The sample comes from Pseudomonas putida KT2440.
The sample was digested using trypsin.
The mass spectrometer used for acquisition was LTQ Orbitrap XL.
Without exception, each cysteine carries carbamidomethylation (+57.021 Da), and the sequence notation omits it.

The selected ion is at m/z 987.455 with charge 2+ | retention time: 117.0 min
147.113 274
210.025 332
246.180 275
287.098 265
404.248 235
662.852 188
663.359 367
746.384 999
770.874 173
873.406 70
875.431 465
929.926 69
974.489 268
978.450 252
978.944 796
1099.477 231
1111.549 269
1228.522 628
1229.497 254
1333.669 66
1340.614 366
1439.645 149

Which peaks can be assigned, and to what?
147.11 = y1, 246.18 = y2, 404.25 = y4, 746.38 = y7, 875.43 = y8, 974.49 = y9, 1111.55 = y10, 1340.61 = y12, 770.87 = y14++, 929.93 = y17++, 287.10 = b3, 1099.48 = b10, 1228.52 = b11, 978.45 = parent-H2O++, 978.94 = parent-NH3++

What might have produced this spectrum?
DNGFTVNDHVEPNMSAVK (confidence 0.99)

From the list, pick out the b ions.
b3, b10 and b11.

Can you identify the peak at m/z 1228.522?
Ion b11 is the peak at m/z 1228.522: the first 11 residues (DNGFTVNDHVE), charge 1+.

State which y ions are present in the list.
y1, y2, y4, y7, y8, y9, y10, y12, y14 and y17.